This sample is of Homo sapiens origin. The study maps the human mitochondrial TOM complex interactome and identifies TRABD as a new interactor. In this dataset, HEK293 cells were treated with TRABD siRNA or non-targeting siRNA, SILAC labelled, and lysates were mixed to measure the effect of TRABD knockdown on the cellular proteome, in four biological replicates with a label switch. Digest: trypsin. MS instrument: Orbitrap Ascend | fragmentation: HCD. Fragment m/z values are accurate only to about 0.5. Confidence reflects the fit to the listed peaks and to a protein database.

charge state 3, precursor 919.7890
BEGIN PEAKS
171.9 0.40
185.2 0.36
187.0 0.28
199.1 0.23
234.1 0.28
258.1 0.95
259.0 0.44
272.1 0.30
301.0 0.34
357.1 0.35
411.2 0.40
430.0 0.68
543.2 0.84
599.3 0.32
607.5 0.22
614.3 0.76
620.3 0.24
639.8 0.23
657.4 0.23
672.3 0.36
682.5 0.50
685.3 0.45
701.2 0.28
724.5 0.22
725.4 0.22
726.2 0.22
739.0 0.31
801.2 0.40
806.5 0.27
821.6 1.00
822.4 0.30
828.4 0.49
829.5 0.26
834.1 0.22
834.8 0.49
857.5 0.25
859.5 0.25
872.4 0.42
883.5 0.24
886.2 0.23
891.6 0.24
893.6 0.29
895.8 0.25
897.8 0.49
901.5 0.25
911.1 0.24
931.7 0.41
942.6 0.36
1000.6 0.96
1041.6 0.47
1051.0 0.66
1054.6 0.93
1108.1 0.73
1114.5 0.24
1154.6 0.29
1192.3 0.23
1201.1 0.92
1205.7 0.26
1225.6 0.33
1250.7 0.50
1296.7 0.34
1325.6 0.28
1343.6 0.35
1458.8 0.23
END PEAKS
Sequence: AWVWNTHADFADEC[Carbamidomethyl]PK[Label:13C(6)15N(2)]PELLAIR[Label:13C(6)15N(4)] (confidence 99%)
Precursor mass error: -1.7 ppm
Explained intensity: 46%
Cleavages seen: 11 of 22
Source protein: Ran-specific GTPase-activating protein (RANBP1, P43487)
Taxon: Homo sapiens
Measured neutral mass: 2756.345 Da
Residues whose order the peaks leave open: A1-W2, H7-A11, E13-C14, P15-K16, E18-I22
Interpreted peaks:
BEGIN PEAKS
171.9 0.40 unassigned
185.2 0.36 y1+
187.0 0.28 unassigned
199.1 0.23 unassigned
234.1 0.28 unassigned
258.1 0.95 b2+
259.0 0.44 unassigned
272.1 0.30 unassigned
301.0 0.34 unassigned
357.1 0.35 b3+
411.2 0.40 y7++
430.0 0.68 unassigned
543.2 0.84 b4+
599.3 0.32 unassigned
607.5 0.22 unassigned
614.3 0.76 unassigned
620.3 0.24 unassigned
639.8 0.23 unassigned
657.4 0.23 b5+
672.3 0.36 y11++
682.5 0.50 unassigned
685.3 0.45 unassigned
701.2 0.28 y18+++
724.5 0.22 y6+
725.4 0.22 unassigned
726.2 0.22 unassigned
739.0 0.31 y19+++
801.2 0.40 y20+++
806.5 0.27 unassigned
821.6 1.00 y7+
822.4 0.30 y7+ isotope
828.4 0.49 unassigned
829.5 0.26 unassigned
834.1 0.22 y21+++
834.8 0.49 unassigned
857.5 0.25 unassigned
859.5 0.25 unassigned
872.4 0.42 unassigned
883.5 0.24 unassigned
886.2 0.23 unassigned
891.6 0.24 unassigned
893.6 0.29 unassigned
895.8 0.25 unassigned
897.8 0.49 unassigned
901.5 0.25 unassigned
911.1 0.24 unassigned
931.7 0.41 unassigned
942.6 0.36 unassigned
1000.6 0.96 y17++
1041.6 0.47 unassigned
1051.0 0.66 y18++
1054.6 0.93 y9+
1108.1 0.73 y19++
1114.5 0.24 unassigned
1154.6 0.29 unassigned
1192.3 0.23 y20-H2O++
1201.1 0.92 y20++
1205.7 0.26 unassigned
1225.6 0.33 unassigned
1250.7 0.50 y21++
1296.7 0.34 unassigned
1325.6 0.28 unassigned
1343.6 0.35 y22++ or y11+
1458.8 0.23 y12+
END PEAKS